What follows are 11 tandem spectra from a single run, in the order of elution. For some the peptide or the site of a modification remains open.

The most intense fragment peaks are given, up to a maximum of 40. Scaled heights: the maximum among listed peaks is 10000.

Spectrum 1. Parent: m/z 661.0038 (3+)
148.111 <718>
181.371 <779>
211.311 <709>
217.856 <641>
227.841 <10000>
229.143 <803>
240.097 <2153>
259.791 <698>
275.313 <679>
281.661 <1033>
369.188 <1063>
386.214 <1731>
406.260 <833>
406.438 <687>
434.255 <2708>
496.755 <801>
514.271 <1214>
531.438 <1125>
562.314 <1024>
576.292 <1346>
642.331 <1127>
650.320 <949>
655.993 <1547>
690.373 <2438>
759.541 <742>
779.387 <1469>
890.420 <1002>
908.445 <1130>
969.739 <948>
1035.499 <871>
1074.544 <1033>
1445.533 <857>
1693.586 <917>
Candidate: [+304.2071]-Q[+0.9840]QQQQQQHQQPNR
Probability correct: 95%
Competing matches: -
Mods: a TMTpro tag on the N-terminus and deamidation on Q1
Monoisotopic mass: 1979.9846 Da
Bonds covered: 9 of 12
Protein: GRB10-interacting GYF protein 2 (GIGYF2, Q6Y7W6)
Residues the ladder does not order: P11-R13
Peak identities: 434.255 -> b1, 690.373 -> b3, 386.214 -> y3, 779.387 -> y6, 514.271 -> y4, 642.331 -> y5, 369.188 -> y3-NH3, 1074.544 -> b6, 562.314 -> b2, 890.420 -> y7-NH3, 1035.499 -> y8, 406.260 -> a1

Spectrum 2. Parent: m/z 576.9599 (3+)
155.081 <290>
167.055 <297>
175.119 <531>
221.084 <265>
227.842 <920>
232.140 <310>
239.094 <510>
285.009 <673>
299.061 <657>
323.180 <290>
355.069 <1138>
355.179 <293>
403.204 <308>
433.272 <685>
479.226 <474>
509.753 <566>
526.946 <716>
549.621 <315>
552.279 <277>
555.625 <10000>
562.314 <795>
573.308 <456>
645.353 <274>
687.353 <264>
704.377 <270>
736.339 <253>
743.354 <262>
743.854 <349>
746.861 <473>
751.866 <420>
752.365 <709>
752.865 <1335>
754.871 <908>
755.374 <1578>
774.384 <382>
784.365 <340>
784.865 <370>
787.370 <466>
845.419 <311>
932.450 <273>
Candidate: [+304.2071]-QEM[+15.9949]ASASSSQR[+14.0157]GR
Probability correct: 35%
Competing matches: -
Peak identities: 555.625 -> p-CH4SO^3, 562.314 -> b2, 433.272 -> b1, 175.119 -> y1, 774.384 -> y7-NH3, 845.419 -> y8-NH3, 232.140 -> y2, 645.353 -> b3-CH4SO, 932.450 -> y9-NH3, 704.377 -> y6, 687.353 -> y6-NH3

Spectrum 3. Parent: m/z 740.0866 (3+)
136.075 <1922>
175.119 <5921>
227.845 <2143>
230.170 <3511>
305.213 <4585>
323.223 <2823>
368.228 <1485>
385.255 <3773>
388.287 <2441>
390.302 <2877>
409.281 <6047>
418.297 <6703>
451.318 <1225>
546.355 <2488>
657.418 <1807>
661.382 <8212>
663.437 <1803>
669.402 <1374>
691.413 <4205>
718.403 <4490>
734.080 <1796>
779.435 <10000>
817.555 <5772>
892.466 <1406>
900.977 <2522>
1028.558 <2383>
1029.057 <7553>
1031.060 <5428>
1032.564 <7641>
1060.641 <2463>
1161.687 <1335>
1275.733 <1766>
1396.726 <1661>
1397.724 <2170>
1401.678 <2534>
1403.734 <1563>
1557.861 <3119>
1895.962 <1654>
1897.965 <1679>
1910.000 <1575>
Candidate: [+304.2071]-IQDGPQNTGADK[+304.2071]PLR
Probability correct: 99%
Competing matches: -
Mods: a TMTpro tag on the N-terminus and a TMTpro tag on K12
Monoisotopic mass: 2217.2363 Da
Bonds covered: 10 of 14
Protein: Far upstream element-binding protein 1 (FUBP1, Q96AE4)
Residues the ladder does not order: P5-Q6, G9-D11, P13-L14
Peak identities: 779.435 -> y12^2, 661.382 -> b3, 418.297 -> b1, 409.281 -> y4^2, 175.119 -> y1, 817.555 -> y4, 305.213 -> whole tag, 718.403 -> b4, 385.255 -> y3, 1557.861 -> y12, 390.302 -> a1, 1401.678 -> b11, 900.977 -> y14^2, 546.355 -> b2, 1060.641 -> y7, 734.080 -> p-H2O^3, 1275.733 -> y9, 368.228 -> y3-NH3, 892.466 -> y14-NH3^2, 1161.687 -> y8

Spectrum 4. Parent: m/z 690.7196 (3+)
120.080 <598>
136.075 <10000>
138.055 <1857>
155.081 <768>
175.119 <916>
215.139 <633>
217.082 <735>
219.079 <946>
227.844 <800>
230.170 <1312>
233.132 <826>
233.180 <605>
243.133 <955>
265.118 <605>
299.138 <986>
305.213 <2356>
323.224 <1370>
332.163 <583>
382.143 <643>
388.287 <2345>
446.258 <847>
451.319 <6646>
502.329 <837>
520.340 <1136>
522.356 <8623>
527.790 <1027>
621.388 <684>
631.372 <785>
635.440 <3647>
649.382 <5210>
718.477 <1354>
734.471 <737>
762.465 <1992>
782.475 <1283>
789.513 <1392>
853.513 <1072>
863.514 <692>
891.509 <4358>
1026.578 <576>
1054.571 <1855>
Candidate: K[+304.2071]SEIEYYAM[+15.9949]LAK[+304.2071]
Probability correct: 95%
Competing matches: -
Mods: a TMTpro tag on K1, oxidation on M9 and a TMTpro tag on K12
Monoisotopic mass: 2069.1364 Da
Bonds covered: 10 of 11
Protein: Large ribosomal subunit protein eL30 (RPL30, P62888)
Residues the ladder does not order: K1-S2
Peak identities: 136.075 -> Imm-Y, 522.356 -> y2, 451.319 -> y1, 649.382 -> b3, 891.509 -> b5, 635.440 -> y3, 305.213 -> whole tag, 762.465 -> b4, 1054.571 -> b6, 789.513 -> y5-CH4SO, 718.477 -> y4-CH4SO, 782.475 -> y4, 520.340 -> b2, 853.513 -> y5, 527.790 -> b6^2, 243.133 -> internal EI, 219.079 -> internal AM[+15.9949], 446.258 -> b5^2, 502.329 -> b2-H2O, 631.372 -> b3-H2O, 734.471 -> a4, 217.082 -> internal SE, 863.514 -> a5, 621.388 -> a3, 382.143 -> internal YAM[+15.9949], 215.139 -> internal EI-CO, 332.163 -> internal AM[+15.9949]L, 1026.578 -> a6

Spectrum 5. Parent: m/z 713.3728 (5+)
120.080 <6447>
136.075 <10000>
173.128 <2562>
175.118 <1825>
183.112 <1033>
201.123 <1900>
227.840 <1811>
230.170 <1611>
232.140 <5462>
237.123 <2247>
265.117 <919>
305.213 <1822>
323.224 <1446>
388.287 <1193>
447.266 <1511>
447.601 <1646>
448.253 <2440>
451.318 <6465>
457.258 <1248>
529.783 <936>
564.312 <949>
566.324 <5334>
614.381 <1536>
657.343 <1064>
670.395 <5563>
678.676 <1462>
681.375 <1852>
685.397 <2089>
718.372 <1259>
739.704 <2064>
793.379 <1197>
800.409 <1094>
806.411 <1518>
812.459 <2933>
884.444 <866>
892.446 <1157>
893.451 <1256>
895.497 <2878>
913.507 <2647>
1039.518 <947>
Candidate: [+304.2071]-GFGFVTYATVEEVDAAM[+15.9949]N[+0.9840]ARPHK[+304.2071]VDGR
Probability correct: 35%
Competing matches: [+304.2071]-GFGFVTYATVEEVDAAM[+15.9949]NARPHK[+304.2071]VDGR via the M+1 peak, 25%
Deamidation and a 13C precursor both add about 1 Da.
Peak identities under the best match: 136.075 -> Imm-Y, 120.080 -> Imm-F, 670.395 -> y9^2, 232.140 -> y2, 566.324 -> b3, 812.459 -> b5, 895.497 -> b6-H2O, 913.507 -> b6, 173.128 -> internal VT-CO, 237.123 -> internal TY-CO, 201.123 -> internal VT, 175.118 -> y1, 305.213 -> whole tag, 447.601 -> y9^3 iso1, 447.266 -> y9^3, 183.112 -> internal VT-H2O, 265.117 -> internal TY

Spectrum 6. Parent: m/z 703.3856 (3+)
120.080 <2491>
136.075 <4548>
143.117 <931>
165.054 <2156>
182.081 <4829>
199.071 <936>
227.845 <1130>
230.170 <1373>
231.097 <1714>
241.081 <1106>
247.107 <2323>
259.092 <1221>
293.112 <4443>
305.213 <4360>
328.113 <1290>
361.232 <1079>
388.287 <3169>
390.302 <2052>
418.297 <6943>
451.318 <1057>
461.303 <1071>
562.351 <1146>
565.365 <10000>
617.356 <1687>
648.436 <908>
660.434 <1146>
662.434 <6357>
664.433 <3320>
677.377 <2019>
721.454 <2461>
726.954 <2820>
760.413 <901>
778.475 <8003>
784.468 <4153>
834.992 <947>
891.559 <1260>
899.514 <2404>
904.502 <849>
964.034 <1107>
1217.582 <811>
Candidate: [+304.2071]-IFVGGIK[+304.2071]EDTEEY
Probability correct: 99%
Competing matches: -
Mods: a TMTpro tag on the N-terminus and a TMTpro tag on K7
Monoisotopic mass: 2107.1334 Da
Bonds covered: 12 of 12
Protein: Heterogeneous nuclear ribonucleoprotein A3 (HNRNPA3, P51991)
Residues the ladder does not order: none
Peak identities: 565.365 -> b2, 778.475 -> b5, 418.297 -> b1, 662.434 -> b7^2, 182.081 -> y1, 136.075 -> Imm-Y, 293.112 -> y2-H2O, 305.213 -> whole tag, 784.468 -> b9^2, 664.433 -> b3, 726.954 -> b8^2, 120.080 -> Imm-F, 721.454 -> b4, 899.514 -> b11^2, 390.302 -> a1, 677.377 -> internal K[+304.2071]ED, 231.097 -> internal TE, 891.559 -> b6, 259.092 -> internal EE, 660.434 -> internal GGIK[+304.2071], 562.351 -> internal K[+304.2071]E, 964.034 -> b12^2, 241.081 -> internal EE-H2O, 834.992 -> b10^2, 1217.582 -> y7

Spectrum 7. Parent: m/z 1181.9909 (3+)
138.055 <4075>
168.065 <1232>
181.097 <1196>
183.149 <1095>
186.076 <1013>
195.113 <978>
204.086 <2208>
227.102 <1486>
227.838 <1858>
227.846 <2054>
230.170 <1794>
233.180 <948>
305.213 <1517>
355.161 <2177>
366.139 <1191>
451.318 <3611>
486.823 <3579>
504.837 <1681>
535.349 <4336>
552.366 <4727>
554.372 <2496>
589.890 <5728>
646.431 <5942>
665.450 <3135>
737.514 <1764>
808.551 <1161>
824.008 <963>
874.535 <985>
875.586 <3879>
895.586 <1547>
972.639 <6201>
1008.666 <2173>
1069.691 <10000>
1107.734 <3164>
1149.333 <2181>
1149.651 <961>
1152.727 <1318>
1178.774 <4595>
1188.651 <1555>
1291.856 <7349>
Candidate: [+304.2071]-K[+304.2071]ASLVALPEQTASEEET[+79.9663]PPPLLTK[+304.2071] via the M+2 peak
Probability correct: 70%
Competing matches: [+304.2071]-K[+304.2071]ASLVALPEQ[+0.9840]TASEEET[+79.9663]PPPLLTK[+304.2071] via the M+1 peak, 20%
Deamidation and a 13C precursor both add about 1 Da.
Protein: Apoptotic chromatin condensation inducer in the nucleus (ACIN1, Q9UKV3)
Peak identities under the best match: 1069.691 -> y7, 1291.856 -> b7, 972.639 -> y6, 646.431 -> b7^2, 589.890 -> b6^2, 552.366 -> y2, 1178.774 -> b6, 535.349 -> y7^2, 875.586 -> y5, 451.318 -> y1, 486.823 -> y6^2, 1107.734 -> b5, 665.450 -> y3, 554.372 -> b5^2, 355.161 -> internal PEQ, 1008.666 -> b4, 737.514 -> b1, 504.837 -> b4^2, 895.586 -> b3, 305.213 -> whole tag, 227.102 -> internal PE, 1152.727 -> y8-H3PO4, 808.551 -> b2, 195.113 -> internal PP

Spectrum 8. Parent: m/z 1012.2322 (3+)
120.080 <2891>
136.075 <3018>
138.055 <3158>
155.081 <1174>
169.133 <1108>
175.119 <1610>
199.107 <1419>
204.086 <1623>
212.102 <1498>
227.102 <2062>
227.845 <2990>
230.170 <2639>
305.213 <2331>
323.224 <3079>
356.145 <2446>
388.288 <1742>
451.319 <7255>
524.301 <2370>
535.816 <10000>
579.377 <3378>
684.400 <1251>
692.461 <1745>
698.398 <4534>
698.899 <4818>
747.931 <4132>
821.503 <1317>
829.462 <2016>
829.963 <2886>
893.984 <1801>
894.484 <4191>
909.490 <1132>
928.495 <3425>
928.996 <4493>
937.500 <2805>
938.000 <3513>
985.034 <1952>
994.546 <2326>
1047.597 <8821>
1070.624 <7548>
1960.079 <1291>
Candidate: [+304.2071]-RLGPGGLDPVEVYESLPEELQK[+304.2071] via the M+1 peak
Probability correct: 99%
Competing matches: -
Mods: a TMTpro tag on the N-terminus and a TMTpro tag on K22
Monoisotopic mass: 3032.6679 Da
Bonds covered: 11 of 21
Protein: Hsp90 co-chaperone Cdc37 (CDC37, Q16543)
Residues the ladder does not order: R1-D8, P9-E11, P17-E18
Peak identities: 535.816 -> b8^2, 1047.597 -> y6, 1070.624 -> b8, 451.319 -> y1, 698.899 -> b11^2 iso1, 698.398 -> b11^2, 928.996 -> b15-H2O^2 iso1, 894.484 -> b14^2 iso1, 747.931 -> b12^2, 938.000 -> b15^2 iso1, 928.495 -> b15-H2O^2, 579.377 -> y2, 136.075 -> Imm-Y, 829.963 -> b13^2 iso1, 937.500 -> b15^2, 356.145 -> internal PEE, 524.301 -> y6^2, 305.213 -> whole tag, 227.102 -> internal PE, 829.462 -> b13^2, 985.034 -> b16-H2O^2, 893.984 -> b14^2, 692.461 -> y3, 212.102 -> internal GPG, 199.107 -> internal PE-CO, 821.503 -> y4, 155.081 -> internal GP

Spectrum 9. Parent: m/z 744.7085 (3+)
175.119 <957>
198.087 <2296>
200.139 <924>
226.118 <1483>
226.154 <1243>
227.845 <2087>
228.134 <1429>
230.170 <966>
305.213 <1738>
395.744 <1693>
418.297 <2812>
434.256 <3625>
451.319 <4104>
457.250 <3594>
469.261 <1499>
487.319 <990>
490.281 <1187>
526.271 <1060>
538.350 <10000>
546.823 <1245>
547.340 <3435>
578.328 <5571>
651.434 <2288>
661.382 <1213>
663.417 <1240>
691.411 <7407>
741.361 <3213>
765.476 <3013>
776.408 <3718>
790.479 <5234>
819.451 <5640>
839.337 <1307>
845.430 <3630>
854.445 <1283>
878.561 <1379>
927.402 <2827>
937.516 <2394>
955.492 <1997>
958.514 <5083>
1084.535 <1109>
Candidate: [+304.2071]-IC[+57.0215]LVM[+15.9949]LETLSQS[+79.9663]PQGR
Probability correct: 98%
Competing matches: -
Mods: a TMTpro tag on the N-terminus, carbamidomethylation on C2, oxidation on M5 and phosphorylation on S12
Monoisotopic mass: 2231.1016 Da
Bonds covered: 8 of 15
Protein: Poly(rC)-binding protein 1 (PCBP1, Q15365)
Residues the ladder does not order: L6-L9, S10-S12, P13-G15
Peak identities: 691.411 -> b3, 578.328 -> b2, 790.479 -> b4, 457.250 -> y4, 741.361 -> y7-H3PO4, 418.297 -> b1, 937.516 -> b5, 955.492 -> y9-H3PO4, 305.213 -> whole tag, 839.337 -> y7, 854.445 -> y8-H3PO4, 663.417 -> a3, 1084.535 -> y10-H3PO4, 526.271 -> y5-H3PO4, 175.119 -> y1

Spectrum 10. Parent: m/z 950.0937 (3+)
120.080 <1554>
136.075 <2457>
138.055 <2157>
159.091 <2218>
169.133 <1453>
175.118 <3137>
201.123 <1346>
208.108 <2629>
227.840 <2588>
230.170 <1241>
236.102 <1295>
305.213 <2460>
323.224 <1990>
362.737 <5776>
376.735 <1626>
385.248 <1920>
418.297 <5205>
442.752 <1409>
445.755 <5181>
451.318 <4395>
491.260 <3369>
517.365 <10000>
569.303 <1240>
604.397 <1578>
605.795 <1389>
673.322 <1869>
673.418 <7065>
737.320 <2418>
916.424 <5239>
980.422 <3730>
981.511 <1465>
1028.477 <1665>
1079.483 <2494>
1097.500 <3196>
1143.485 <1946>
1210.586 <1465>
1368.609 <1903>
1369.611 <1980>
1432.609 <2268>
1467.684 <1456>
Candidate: [+304.2071]-LVTS[+79.9663]PC[+57.0215]C[+57.0215]IVTSTYGWTANM[+15.9949]ER via the M+2 peak
Probability correct: 70%
Competing matches: [+304.2071]-LVT[+79.9663]SPC[+57.0215]C[+57.0215]IVTSTYGWTANM[+15.9949]ER via the M+2 peak, 5%
The doubt is over which residue is modified.
Peak identities under the best match: 517.365 -> b2, 916.424 -> y8-CH4SO, 418.297 -> b1, 980.422 -> y8, 175.118 -> y1, 1079.483 -> y9-CH4SO, 305.213 -> whole tag, 136.075 -> Imm-Y, 737.320 -> y6, 1432.609 -> y12, 159.091 -> Imm-W, 1369.611 -> y12-CH4SO iso1, 1143.485 -> y9, 1368.609 -> y12-CH4SO, 673.322 -> y6-CH4SO, 1467.684 -> y13-CH4SO

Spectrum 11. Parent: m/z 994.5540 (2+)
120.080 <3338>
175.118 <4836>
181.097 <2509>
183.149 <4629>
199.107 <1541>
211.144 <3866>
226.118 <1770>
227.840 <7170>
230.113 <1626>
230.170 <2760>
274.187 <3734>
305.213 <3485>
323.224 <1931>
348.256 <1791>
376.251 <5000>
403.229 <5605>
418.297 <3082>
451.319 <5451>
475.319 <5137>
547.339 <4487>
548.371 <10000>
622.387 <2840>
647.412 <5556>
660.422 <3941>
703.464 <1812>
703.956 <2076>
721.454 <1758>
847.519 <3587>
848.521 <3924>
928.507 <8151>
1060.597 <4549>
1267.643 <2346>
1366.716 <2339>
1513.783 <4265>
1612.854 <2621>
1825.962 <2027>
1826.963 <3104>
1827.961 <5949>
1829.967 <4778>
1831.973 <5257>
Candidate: [+304.2071]-AVFVDLE[-18.0106]PTVIDEVR
Probability correct: 60%
Competing matches: [+304.2071]-AVFVD[-18.0106]LEPTVIDEVR, 25%
The doubt is over which residue is modified.
Peak identities under the best match: 928.507 -> y8, 403.229 -> y3, 475.319 -> b2, 376.251 -> b1, 175.118 -> y1, 1060.597 -> b7, 1513.783 -> y13, 274.187 -> y2, 305.213 -> whole tag, 120.080 -> Imm-F, 622.387 -> b3, 1612.854 -> y14, 1267.643 -> y11, 1366.716 -> y12, 348.256 -> a1, 721.454 -> b4

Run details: The sample originates from Homo sapiens. Conditions of this sample: method: TMTpro 18-plex, Orbitrap HCD MS2. Protein digestion was performed with trypsin. Fragmentation technique: HCD.